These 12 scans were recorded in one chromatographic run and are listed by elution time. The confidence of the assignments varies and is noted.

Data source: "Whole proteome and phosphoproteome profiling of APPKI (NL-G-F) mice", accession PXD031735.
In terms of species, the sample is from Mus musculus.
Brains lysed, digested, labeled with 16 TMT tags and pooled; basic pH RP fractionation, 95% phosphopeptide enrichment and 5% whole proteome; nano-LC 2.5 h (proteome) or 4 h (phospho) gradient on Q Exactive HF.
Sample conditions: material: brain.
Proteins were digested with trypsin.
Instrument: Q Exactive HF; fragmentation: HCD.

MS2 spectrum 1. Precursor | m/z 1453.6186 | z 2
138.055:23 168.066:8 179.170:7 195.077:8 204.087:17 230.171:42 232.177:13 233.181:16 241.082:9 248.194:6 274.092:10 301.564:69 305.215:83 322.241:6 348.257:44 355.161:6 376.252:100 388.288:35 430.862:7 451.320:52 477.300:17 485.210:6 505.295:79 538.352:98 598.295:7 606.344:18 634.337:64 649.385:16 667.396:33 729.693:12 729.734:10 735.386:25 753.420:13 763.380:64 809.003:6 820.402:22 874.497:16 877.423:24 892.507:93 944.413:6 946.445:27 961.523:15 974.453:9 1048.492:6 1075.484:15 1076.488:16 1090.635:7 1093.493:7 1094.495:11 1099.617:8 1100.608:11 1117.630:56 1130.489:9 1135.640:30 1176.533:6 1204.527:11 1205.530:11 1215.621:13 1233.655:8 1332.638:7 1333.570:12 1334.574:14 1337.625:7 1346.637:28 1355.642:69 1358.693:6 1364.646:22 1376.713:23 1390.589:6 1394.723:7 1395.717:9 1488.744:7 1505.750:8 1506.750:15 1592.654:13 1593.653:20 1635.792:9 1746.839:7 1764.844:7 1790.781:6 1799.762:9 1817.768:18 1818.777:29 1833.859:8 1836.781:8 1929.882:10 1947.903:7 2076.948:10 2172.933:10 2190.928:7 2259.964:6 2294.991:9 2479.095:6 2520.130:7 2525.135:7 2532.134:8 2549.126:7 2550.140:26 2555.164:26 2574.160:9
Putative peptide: (+304.21)-AEEEGGS(+79.97)EEEGSDRS(+79.97)PQESK(+304.21) isolated at M+1 (99%)
Calculated monoisotopic mass: 2904.2196 Da | Bonds covered: 10 of 19
What each peak is: 451.320 y1, 538.352 y2, 667.396 y3, 892.507 y5, 376.252 b1, 505.295 b2, 634.337 b3, 763.380 b4, 820.402 b5, 877.423 b6, 649.385 y3-H2O, 874.497 y5-H2O, 961.523 y6-H3PO4, 1117.630 y7-H3PO4, 1376.713 y10-H3PO4, 1505.750 y11-H3PO4, 946.445 b7-H3PO4, 1075.484 b8-H3PO4, 1204.527 b9-H3PO4, 1333.570 b10-H3PO4, 1390.589 b11-H3PO4, 1592.654 b13-H3PO4, 348.257 a1, 477.300 a2, 606.344 a3, 735.386 a4, 355.161 int PQE, 305.215 cleaved tag, 1076.488 b8-H3PO4 isotope, 1205.530 b9-H3PO4 isotope, 1334.574 b10-H3PO4 isotope, 1506.750 y11-H3PO4 isotope, 1593.653 b13-H3PO4 isotope

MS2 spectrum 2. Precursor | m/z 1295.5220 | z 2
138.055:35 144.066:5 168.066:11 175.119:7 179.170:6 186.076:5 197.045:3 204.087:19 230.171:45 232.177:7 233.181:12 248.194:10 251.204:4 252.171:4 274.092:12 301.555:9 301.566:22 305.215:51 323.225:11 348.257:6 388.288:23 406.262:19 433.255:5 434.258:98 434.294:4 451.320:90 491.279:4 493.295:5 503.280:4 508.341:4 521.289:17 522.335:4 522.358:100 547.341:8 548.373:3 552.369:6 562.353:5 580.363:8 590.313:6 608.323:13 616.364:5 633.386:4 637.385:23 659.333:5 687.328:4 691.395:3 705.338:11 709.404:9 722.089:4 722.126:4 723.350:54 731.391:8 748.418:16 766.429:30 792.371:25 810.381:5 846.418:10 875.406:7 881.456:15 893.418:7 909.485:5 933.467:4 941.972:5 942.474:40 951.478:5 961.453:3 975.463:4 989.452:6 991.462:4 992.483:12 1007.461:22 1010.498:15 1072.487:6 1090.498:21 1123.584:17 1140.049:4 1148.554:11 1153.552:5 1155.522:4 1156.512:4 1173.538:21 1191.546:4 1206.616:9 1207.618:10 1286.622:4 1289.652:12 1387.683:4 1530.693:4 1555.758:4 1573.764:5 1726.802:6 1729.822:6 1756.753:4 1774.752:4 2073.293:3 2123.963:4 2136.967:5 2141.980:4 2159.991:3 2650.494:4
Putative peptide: (+304.21)-ESSDST(+79.97)NT(+79.97)T(+79.97)IEDEDAK(+304.21) (95%)
Calculated monoisotopic mass: 2589.0306 Da | Bonds covered: 12 of 15
What each peak is: 451.320 y1, 522.358 y2, 637.385 y3, 766.429 y4, 881.456 y5, 1010.498 y6, 1123.584 y7, 434.258 b1, 521.289 b2, 608.323 b3, 723.350 b4, 810.381 b5, 434.294 y1-NH3, 748.418 y4-H2O, 992.483 y6-H2O, 1206.616 y8-H3PO4, 503.280 b2-H2O, 590.313 b3-H2O, 705.338 b4-H2O, 792.371 b5-H2O, 893.418 b6-H3PO4, 1007.461 b7-H3PO4, 406.262 a1, 493.295 a2, 305.215 cleaved tag, 1207.618 y8-H3PO4 isotope

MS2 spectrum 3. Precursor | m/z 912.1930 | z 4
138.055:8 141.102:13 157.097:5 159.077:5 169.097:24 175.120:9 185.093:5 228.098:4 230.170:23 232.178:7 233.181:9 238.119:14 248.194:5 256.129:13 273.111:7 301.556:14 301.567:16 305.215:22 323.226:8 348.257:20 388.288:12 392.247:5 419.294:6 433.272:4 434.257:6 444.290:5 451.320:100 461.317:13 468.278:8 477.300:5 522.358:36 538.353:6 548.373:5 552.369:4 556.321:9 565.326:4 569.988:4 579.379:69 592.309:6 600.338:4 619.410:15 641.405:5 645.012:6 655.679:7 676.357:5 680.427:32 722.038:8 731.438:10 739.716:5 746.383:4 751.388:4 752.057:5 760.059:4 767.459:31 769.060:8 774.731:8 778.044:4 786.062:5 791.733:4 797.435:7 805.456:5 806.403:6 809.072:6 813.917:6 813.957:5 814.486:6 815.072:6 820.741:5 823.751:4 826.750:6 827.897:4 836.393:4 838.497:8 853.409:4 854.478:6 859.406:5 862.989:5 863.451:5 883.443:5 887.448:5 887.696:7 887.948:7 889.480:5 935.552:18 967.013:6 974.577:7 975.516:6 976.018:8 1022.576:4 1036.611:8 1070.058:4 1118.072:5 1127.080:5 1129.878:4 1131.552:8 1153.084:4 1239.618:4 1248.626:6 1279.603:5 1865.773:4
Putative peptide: no peptide assigned

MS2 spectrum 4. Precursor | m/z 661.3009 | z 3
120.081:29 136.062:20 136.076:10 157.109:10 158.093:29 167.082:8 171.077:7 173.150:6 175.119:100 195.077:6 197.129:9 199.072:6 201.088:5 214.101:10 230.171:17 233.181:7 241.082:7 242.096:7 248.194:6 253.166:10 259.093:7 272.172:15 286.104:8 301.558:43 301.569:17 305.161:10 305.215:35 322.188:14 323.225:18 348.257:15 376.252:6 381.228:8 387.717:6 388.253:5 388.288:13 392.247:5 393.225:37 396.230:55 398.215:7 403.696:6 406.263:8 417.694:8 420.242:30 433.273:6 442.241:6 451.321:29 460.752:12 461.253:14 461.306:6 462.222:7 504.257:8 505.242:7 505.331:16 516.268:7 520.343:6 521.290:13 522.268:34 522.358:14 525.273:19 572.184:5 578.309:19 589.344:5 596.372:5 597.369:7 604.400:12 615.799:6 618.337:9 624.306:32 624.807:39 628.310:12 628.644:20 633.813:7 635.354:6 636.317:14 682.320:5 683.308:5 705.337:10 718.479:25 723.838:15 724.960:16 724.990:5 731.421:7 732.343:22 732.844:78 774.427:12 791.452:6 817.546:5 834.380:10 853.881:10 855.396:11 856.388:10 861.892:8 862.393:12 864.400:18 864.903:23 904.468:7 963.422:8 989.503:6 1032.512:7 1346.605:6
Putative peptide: (+304.21)-DTDS(+79.97)EEEIREAFR isolated at M+1 (99%)
Calculated monoisotopic mass: 1979.8798 Da | Bonds covered: 10 of 12
What each peak is: 175.119 y1, 322.188 y2, 393.225 y3, 522.268 y4, 791.452 y6, 396.230 y6(2+), 460.752 y7(2+), 525.273 y8(2+), 420.242 b1, 521.290 b2, 636.317 b3, 157.109 y1-H2O, 158.093 y1-NH3, 305.161 y2-NH3, 504.257 y4-H2O, 505.242 y4-NH3, 774.427 y6-NH3, 387.717 y6-NH3(2+), 1032.512 y8-NH3, 516.268 y8-H2O(2+), 624.306 y10-H3PO4(2+), 732.343 y12-H3PO4(2+), 705.337 b4-H3PO4, 834.380 b5-H3PO4, 963.422 b6-H3PO4, 392.247 a1, 628.310 precursor-H3PO4(3+), 120.081 immonium F, 305.215 cleaved tag, 461.253 y7(2+) isotope, 624.807 y10-H3PO4(2+) isotope, 628.644 precursor-H3PO4(3+) isotope, 732.844 y12-H3PO4(2+) isotope

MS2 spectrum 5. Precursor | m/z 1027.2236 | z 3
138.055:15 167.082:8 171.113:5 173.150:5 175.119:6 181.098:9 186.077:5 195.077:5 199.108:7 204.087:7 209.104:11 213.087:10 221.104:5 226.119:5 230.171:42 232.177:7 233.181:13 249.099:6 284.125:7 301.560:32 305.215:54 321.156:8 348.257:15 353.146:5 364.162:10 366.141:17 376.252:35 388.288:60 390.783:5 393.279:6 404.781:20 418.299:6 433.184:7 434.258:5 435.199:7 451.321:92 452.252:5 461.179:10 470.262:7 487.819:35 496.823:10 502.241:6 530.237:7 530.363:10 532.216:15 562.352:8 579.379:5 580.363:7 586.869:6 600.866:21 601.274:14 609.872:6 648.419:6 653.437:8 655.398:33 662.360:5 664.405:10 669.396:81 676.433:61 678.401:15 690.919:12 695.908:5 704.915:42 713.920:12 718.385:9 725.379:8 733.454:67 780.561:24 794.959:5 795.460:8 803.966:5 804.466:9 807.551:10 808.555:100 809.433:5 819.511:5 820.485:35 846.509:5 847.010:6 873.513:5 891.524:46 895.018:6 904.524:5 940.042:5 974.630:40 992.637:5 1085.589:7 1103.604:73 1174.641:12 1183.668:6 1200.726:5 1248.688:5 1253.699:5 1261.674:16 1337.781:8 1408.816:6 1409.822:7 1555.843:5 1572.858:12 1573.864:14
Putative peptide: (+304.21)-AK(+304.21)PS(+79.97)PEHAPTISAPDASGPQK(+304.21) isolated at M+1 (99%)
Calculated monoisotopic mass: 3077.6369 Da | Bonds covered: 13 of 20
What each peak is: 451.321 y1, 579.379 y2, 676.433 y3, 733.454 y4, 820.485 y5, 891.524 y6, 1103.604 y8, 1174.641 y9, 1261.674 y10, 1572.858 y13, 376.252 b1, 808.555 b2, 404.781 b2(2+), 718.385 b7(2+), 562.352 y2-NH3, 873.513 y6-H2O, 1085.589 y8-H2O, 1555.843 y13-NH3, 974.630 b4-H3PO4, 487.819 b4-H3PO4(2+), 1200.726 b6-H3PO4, 600.866 b6-H3PO4(2+), 1337.781 b7-H3PO4, 669.396 b7-H3PO4(2+), 1408.816 b8-H3PO4, 704.915 b8-H3PO4(2+), 803.966 b10-H3PO4(2+), 348.257 a1, 780.561 a2, 171.113 int PT-CO, 181.098 int PT-H2O, 199.108 int PT, 209.104 int HA, 213.087 int PD, 226.119 int PQ, 284.125 int APD, 364.162 int PEH, 435.199 int PEHA, 470.262 int PTISA, 530.363 int K(+304.21)P, 305.215 cleaved tag, 804.466 b10-H3PO4(2+) isotope, 1409.822 b8-H3PO4 isotope, 1573.864 y13 isotope

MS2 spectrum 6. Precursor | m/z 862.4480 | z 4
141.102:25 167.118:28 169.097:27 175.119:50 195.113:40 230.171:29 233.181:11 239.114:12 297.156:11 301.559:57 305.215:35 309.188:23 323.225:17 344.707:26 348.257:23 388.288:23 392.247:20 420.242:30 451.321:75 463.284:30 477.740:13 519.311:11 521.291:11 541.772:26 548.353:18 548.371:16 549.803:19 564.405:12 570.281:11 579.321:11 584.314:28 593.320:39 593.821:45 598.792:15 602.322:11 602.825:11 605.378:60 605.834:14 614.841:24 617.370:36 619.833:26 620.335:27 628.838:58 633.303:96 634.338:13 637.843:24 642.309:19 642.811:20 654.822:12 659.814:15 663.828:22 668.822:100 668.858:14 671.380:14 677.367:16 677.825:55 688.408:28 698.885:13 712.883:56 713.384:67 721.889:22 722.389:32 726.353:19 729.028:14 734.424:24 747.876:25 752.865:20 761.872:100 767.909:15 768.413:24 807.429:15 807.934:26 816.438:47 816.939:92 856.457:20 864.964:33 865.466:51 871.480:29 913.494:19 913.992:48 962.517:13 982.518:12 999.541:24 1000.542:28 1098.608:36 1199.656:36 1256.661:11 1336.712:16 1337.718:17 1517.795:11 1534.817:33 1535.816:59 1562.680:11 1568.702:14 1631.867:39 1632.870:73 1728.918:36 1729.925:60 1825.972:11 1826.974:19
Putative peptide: (+304.21)-SRS(+79.97)APAQGGSAPAPPPPPTHTVQHEGFLLR isolated at M+2 (90%); (+304.21)-S(+79.97)RSAPAQGGSAPAPPPPPTHTVQHEGFLLR isolated at M+2 (5%)
Calculated monoisotopic mass: 3443.7424 Da | Bonds covered: 22 of 29
What each peak is, taking the likeliest candidate: 175.119 y1, 605.378 y5, 734.424 y6, 871.480 y7, 999.541 y8, 1098.608 y9, 549.803 y9(2+), 1199.656 y10, 1336.712 y11, 668.858 y11(2+), 1534.817 y13, 767.909 y13(2+), 1631.867 y14, 816.438 y14(2+), 1728.918 y15, 864.964 y15(2+), 1825.972 y16, 913.494 y16(2+), 392.247 b1, 548.353 b2, 477.740 b6(2+), 541.772 b7(2+), 570.281 b8(2+), 598.792 b9(2+), 642.309 b10(2+), 677.825 b11(2+), 726.353 b12(2+), 761.872 b13(2+), 982.518 y8-NH3, 1517.795 y13-NH3, 807.429 y14-H2O(2+), 856.457 y15-NH3(2+), 617.370 b3-H3PO4, 309.188 b3-H3PO4(2+), 688.408 b4-H3PO4, 344.707 b4-H3PO4(2+), 521.291 b8-H3PO4(2+), 593.320 b10-H3PO4(2+), 633.303 b10-H2O(2+), 1256.661 b11-H3PO4, 628.838 b11-H3PO4(2+), 668.822 b11-H2O(2+), 677.367 b12-H3PO4(2+), 712.883 b13-H3PO4(2+), 752.865 b13-H2O(2+), 141.102 int AP-CO, 167.118 int PP-CO, 169.097 int AP, 195.113 int PP, 239.114 int TH, 297.156 int PAQ, 305.215 cleaved tag, 593.821 b10-H3PO4(2+) isotope, 642.811 b10(2+) isotope, 713.384 b13-H3PO4(2+) isotope, 768.413 y13(2+) isotope, 807.934 y14-H2O(2+) isotope, 816.939 y14(2+) isotope, 865.466 y15(2+) isotope, 913.992 y16(2+) isotope, 1000.542 y8 isotope, 1337.718 y11 isotope, 1535.816 y13 isotope, 1632.870 y14 isotope, 1729.925 y15 isotope, 1826.974 y16 isotope

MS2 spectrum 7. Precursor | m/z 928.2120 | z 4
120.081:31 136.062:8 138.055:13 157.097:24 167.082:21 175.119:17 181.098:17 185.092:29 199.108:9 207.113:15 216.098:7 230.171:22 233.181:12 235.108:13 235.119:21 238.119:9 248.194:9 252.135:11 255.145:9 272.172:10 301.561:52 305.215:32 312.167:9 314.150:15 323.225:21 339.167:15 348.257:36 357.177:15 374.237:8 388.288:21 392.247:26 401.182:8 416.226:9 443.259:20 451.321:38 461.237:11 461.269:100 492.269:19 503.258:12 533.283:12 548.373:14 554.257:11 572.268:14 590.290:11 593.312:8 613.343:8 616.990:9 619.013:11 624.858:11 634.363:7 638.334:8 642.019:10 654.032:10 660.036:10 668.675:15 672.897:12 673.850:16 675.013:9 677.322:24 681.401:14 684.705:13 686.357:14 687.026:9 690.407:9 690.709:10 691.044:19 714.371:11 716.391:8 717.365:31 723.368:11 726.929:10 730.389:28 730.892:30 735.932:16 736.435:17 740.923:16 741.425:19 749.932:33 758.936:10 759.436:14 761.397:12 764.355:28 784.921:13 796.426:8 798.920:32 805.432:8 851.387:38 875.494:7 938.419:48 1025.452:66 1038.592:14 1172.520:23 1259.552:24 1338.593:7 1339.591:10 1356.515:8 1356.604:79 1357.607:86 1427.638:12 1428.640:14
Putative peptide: (+304.21)-SS(+79.97)PK(+304.21)EELHPTASSQLAPSFSSSSSSSSGPR isolated at M+2 (90%); (+304.21)-S(+79.97)SPK(+304.21)EELHPTASSQLAPSFSSSSSSSSGPR isolated at M+2 (10%)
Calculated monoisotopic mass: 3706.7973 Da | Bonds covered: 19 of 29
What each peak is, taking the likeliest candidate: 175.119 y1, 272.172 y2, 416.226 y4, 503.258 y5, 252.135 y5(2+), 590.290 y6, 677.322 y7, 339.167 y7(2+), 764.355 y8, 851.387 y9, 938.419 y10, 1025.452 y11, 1172.520 y12, 1259.552 y13, 1356.604 y14, 1427.638 y15, 392.247 b1, 673.850 b6(2+), 730.389 b7(2+), 798.920 b8(2+), 723.368 b14(3+), 255.145 y2-NH3, 312.167 y3-NH3, 1338.593 y14-H2O, 461.269 b2-H3PO4, 624.858 b6-H3PO4(2+), 681.401 b7-H3PO4(2+), 749.932 b8-H3PO4(2+), 157.097 int PS-CO, 167.082 int PS-H2O, 181.098 int PT-H2O, 185.092 int PS, 199.108 int PT, 207.113 int SF-CO, 216.098 int SQ, 235.108 int SF, 235.119 int HP, 357.177 int PTAS, 572.268 int PTASSQ, 1038.592 int PK(+304.21)EELH, 120.081 immonium F, 305.215 cleaved tag, 730.892 b7(2+) isotope, 1339.591 y14-H2O isotope, 1357.607 y14 isotope, 1428.640 y15 isotope

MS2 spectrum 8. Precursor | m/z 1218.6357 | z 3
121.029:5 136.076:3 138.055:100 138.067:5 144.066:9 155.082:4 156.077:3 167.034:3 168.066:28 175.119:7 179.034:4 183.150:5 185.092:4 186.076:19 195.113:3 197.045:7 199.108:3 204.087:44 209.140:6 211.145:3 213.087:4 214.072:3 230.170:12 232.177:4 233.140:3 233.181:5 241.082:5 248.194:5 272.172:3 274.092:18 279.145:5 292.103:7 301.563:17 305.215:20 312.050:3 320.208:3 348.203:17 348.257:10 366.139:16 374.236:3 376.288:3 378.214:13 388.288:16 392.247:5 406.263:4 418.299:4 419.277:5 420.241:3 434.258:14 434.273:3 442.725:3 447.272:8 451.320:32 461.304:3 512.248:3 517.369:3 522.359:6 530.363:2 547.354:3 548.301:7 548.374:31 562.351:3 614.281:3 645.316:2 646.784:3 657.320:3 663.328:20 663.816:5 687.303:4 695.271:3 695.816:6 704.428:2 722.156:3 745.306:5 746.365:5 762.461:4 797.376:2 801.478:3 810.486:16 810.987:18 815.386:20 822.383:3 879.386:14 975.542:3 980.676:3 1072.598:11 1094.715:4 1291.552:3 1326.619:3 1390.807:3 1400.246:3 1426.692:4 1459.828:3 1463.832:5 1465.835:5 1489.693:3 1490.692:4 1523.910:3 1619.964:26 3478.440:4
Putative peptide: (+304.21)-ENDM(+15.99)S(+79.97)PSNNVVPIHVPPTTENK(+304.21)PK(+304.21) isolated at M+1 (80%); (+304.21)-ENDM(+15.99)SPS(+79.97)NNVVPIHVPPTTENK(+304.21)PK(+304.21) isolated at M+1 (5%)
What each peak is, taking the likeliest candidate: 451.320 y1, 548.374 y2, 980.676 y3, 1094.715 y4, 1619.964 y9, 810.486 y9(2+), 434.258 b1, 548.301 b2, 663.328 b3, 530.363 y2-H2O, 704.428 y7-H2O(2+), 801.478 y9-H2O(2+), 645.316 b3-H2O, 746.365 b4-CH4SO, 879.386 b5-H3PO4, 1291.552 b9-H3PO4, 1489.693 b11-H3PO4, 406.263 a1, 348.203 int PIH, 447.272 int VPIH, 512.248 int PSNNV, 975.542 int PTTENK(+304.21), 305.215 cleaved tag, 810.987 y9(2+) isotope, 1490.692 b11-H3PO4 isotope

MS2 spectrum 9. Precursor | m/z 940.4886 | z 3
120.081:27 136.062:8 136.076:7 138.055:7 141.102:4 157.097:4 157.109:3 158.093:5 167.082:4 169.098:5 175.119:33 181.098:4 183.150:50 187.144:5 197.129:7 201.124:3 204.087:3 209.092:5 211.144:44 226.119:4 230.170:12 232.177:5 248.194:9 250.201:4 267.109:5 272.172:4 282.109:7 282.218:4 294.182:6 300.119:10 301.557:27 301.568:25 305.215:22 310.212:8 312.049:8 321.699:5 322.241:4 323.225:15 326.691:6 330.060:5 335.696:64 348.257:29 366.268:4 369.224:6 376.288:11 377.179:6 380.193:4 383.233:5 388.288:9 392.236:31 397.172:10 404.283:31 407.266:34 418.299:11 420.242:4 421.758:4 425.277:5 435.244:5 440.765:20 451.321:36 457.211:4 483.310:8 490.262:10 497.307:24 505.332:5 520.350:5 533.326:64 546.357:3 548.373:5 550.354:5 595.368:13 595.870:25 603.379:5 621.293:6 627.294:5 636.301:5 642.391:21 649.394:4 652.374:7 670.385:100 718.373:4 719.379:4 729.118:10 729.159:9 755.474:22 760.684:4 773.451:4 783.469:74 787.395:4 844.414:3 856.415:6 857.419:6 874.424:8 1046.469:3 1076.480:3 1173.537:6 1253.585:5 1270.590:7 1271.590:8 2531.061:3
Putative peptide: (+304.21)-VEHLPLLT(+79.97)IEPPSDSSVELSDR isolated at M+2 (45%); (+304.21)-VEHLPLLTIEPPSDSS(+79.97)VELSDR isolated at M+2 (35%); (+304.21)-VEHLPLLTIEPPSDS(+79.97)SVELSDR isolated at M+2 (15%)
What each peak is, taking the likeliest candidate: 175.119 y1, 377.179 y3, 490.262 y4, 718.373 y6, 404.283 b1, 533.326 b2, 670.385 b3, 335.696 b3(2+), 783.469 b4, 392.236 b4(2+), 440.765 b5(2+), 497.307 b6(2+), 157.109 y1-H2O, 158.093 y1-NH3, 787.395 y7-H2O, 874.424 y8-H2O, 1076.480 y10-H2O, 1173.537 y11-H2O, 1270.590 y12-H2O, 652.374 b3-H2O, 326.691 b3-H2O(2+), 383.233 b4-H2O(2+), 595.368 b8-H3PO4(2+), 376.288 a1, 505.332 a2, 642.391 a3, 755.474 a4, 183.150 int LP-CO, 201.124 int LS, 211.144 int LP, 267.109 int EH, 282.109 int PSD-H2O, 300.119 int PSD, 380.193 int EHL, 397.172 int PPSD, 305.215 cleaved tag, 595.870 b8-H3PO4(2+) isotope, 719.379 y6 isotope, 1271.590 y12-H2O isotope

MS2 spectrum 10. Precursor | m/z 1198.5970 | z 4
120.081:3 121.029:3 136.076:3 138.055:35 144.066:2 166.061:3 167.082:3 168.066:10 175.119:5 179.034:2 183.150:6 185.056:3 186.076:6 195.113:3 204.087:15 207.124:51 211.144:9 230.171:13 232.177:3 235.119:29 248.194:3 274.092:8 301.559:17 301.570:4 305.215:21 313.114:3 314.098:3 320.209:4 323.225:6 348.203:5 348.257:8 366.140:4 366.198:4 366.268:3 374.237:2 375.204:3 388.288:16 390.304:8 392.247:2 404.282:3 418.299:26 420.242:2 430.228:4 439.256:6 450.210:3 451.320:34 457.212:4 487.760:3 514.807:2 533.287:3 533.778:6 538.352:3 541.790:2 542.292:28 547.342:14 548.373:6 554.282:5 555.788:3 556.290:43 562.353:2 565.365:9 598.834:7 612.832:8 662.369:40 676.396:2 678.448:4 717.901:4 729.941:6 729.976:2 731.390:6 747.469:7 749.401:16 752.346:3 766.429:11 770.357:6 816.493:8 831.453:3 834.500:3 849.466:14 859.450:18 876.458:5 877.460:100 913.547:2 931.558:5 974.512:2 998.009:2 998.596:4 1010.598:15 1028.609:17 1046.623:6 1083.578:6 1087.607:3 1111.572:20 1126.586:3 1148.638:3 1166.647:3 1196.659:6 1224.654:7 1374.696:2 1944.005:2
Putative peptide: (+304.21)-IEDSQPHIPLIDDTDLEEDAALK(+304.21)QNSS(+79.97)PPSS(+79.97)LNK(+304.21) isolated at M+2 (55%); (+304.21)-IEDSQPHIPLIDDT(+79.97)DLEEDAALK(+304.21)QNSSPPSS(+79.97)LNK(+304.21) isolated at M+2 (10%); (+304.21)-IEDSQPHIPLIDDTDLEEDAALK(+304.21)QNS(+79.97)SPPSS(+79.97)LNK(+304.21) isolated at M+2 (10%); (+304.21)-IEDSQPHIPLIDDTDLEEDAALK(+304.21)QNSS(+79.97)PPS(+79.97)SLNK(+304.21) isolated at M+2 (10%)
What each peak is, taking the likeliest candidate: 451.320 y1, 565.365 y2, 678.448 y3, 1126.586 y7, 418.299 b1, 547.342 b2, 662.369 b3, 749.401 b4, 877.460 b5, 974.512 b6, 1111.572 b7, 556.290 b7(2+), 1224.654 b8, 612.832 b8(2+), 717.901 b10(2+), 747.469 y4-H3PO4, 374.237 y4-H3PO4(2+), 834.500 y5-H3PO4, 931.558 y6-H3PO4, 1028.609 y7-H3PO4, 514.807 y7-H3PO4(2+), 731.390 b4-H2O, 859.450 b5-H2O, 390.304 a1, 849.466 a5, 1083.578 a7, 1196.659 a8, 183.150 int IP-CO, 195.113 int PP, 207.124 int PH-CO, 211.144 int IP, 235.119 int PH, 348.203 int PHI, 439.256 int PLID, 450.210 int SQPH, 554.282 int PLIDD, 305.215 cleaved tag

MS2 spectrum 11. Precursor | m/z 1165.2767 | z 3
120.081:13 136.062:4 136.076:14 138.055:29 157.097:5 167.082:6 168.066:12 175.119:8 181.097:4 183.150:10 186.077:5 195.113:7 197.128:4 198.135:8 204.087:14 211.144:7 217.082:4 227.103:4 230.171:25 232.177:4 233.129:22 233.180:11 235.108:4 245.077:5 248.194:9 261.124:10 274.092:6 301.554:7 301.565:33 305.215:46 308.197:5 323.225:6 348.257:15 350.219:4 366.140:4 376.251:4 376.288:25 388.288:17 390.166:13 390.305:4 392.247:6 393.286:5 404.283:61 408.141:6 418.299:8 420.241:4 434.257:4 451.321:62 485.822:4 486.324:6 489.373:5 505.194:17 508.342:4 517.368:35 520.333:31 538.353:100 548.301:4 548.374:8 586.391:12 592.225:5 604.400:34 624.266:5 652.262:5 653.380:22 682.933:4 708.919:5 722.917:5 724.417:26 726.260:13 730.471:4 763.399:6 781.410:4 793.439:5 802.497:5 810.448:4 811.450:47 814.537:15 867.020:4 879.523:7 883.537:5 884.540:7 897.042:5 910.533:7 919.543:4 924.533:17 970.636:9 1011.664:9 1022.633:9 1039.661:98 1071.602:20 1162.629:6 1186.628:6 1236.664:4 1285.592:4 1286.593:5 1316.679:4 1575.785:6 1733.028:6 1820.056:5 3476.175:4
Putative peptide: (+304.21)-VLSPLRS(+79.97)PPLLGSESPYEDFLSADSK(+304.21) isolated at M+1 (99%)
Calculated monoisotopic mass: 3491.8086 Da | Bonds covered: 15 of 25
What each peak is: 451.321 y1, 538.353 y2, 653.380 y3, 724.417 y4, 811.450 y5, 924.533 y6, 1071.602 y7, 1186.628 y8, 1575.785 y11, 404.283 b1, 517.368 b2, 604.400 b3, 814.537 b5, 970.636 b6, 485.822 b6(2+), 722.917 b10(2+), 793.439 y5-H2O, 586.391 b3-H2O, 1039.661 b7-H3PO4, 730.471 b11-H3PO4(2+), 802.497 b13-H3PO4(2+), 1733.028 b14-H3PO4, 867.020 b14-H3PO4(2+), 1820.056 b15-H3PO4, 910.533 b15-H3PO4(2+), 1162.629 b19-H3PO4(2+), 376.288 a1, 489.373 a2, 183.150 int PL-CO, 195.113 int PP, 211.144 int PL, 217.082 int SE, 233.129 int PY-CO, 245.077 int ED, 261.124 int PY, 308.197 int PPL, 390.166 int PYE, 408.141 int YED, 505.194 int PYED, 652.262 int PYEDF, 120.081 immonium F, 136.076 immonium Y, 305.215 cleaved tag, 486.324 b6(2+) isotope

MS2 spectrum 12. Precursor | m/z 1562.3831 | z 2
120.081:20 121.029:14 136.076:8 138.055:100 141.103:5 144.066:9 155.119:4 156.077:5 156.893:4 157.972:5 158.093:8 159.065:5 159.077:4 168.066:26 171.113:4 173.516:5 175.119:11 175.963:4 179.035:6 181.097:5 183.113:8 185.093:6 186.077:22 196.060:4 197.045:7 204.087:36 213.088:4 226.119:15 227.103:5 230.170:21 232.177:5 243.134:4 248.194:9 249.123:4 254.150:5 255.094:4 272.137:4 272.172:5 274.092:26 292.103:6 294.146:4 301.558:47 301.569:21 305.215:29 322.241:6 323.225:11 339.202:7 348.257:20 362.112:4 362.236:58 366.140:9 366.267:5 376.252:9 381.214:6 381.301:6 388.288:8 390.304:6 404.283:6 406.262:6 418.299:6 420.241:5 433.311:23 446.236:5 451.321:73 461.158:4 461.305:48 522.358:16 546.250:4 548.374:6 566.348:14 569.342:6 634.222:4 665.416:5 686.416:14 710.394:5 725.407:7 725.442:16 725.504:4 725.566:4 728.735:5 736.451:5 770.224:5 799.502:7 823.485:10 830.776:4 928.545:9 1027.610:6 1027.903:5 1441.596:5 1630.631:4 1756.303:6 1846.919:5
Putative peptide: (+304.21)-GVPQIEVTFDIDANGILNVSAVDK(+304.21) isolated at M+1 (70%); (+304.21)-GVPQIEVTFDIDAN(+0.98)GILNVSAVDK(+304.21) (15%)
What each peak is, taking the likeliest candidate: 451.321 y1, 566.348 y2, 665.416 y3, 736.451 y4, 823.485 y5, 362.236 b1, 461.305 b2, 686.416 b4, 799.502 b5, 928.545 b6, 1027.610 b7, 433.311 a2, 339.202 int PQI, 120.081 immonium F, 305.215 cleaved tag